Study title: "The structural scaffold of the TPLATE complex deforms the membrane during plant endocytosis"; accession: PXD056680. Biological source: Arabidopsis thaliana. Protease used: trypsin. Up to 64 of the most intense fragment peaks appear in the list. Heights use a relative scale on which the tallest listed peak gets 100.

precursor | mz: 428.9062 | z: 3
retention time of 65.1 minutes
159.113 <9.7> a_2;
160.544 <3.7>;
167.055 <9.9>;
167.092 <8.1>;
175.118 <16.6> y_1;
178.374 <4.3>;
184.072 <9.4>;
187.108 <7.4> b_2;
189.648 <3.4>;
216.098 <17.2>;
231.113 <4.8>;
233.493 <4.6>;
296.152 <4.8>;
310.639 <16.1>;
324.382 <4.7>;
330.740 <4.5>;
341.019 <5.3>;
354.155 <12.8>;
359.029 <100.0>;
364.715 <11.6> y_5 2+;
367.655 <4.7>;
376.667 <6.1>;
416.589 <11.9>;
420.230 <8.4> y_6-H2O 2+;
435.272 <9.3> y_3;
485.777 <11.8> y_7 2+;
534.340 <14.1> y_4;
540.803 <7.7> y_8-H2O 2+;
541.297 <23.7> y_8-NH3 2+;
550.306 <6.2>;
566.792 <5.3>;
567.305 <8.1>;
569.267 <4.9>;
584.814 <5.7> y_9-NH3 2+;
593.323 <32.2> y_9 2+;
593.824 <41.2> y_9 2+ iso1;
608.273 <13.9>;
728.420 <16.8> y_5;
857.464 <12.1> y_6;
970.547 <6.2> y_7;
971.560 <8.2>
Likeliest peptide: VSQLEH[Carbamidomethyl]VFIR (confidence 90%)
Elemental formula: C58H93N17O16
Mass error: -1.4 ppm
Matched intensity: 45%
Bonds covered: 8 of 9
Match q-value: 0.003
Observed mass: 1283.697 Da